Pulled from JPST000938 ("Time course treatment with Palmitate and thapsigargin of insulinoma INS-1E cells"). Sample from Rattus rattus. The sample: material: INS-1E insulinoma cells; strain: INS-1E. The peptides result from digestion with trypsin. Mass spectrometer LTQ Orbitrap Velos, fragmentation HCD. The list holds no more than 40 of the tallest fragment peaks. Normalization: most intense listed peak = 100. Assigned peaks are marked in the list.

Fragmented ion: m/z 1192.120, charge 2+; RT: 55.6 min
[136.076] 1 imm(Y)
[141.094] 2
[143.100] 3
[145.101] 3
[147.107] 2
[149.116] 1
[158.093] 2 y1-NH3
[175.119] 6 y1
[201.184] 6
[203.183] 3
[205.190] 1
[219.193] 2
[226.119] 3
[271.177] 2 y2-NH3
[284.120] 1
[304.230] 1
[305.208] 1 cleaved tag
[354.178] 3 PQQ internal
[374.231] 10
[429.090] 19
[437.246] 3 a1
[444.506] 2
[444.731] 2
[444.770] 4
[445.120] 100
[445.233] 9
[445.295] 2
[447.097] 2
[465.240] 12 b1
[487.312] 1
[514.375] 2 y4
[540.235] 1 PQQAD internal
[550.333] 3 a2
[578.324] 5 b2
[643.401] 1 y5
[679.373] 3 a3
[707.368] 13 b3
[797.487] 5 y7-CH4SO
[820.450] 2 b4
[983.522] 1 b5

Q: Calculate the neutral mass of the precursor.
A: 2382.225 Da. Working: subtract the proton mass 1.00728 from the m/z, then multiply by 2.

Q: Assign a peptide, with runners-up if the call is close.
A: [+304.2054]-C[+57.0215]LEIYPQQADAM[+15.9949]ELLLR (firm, 99%)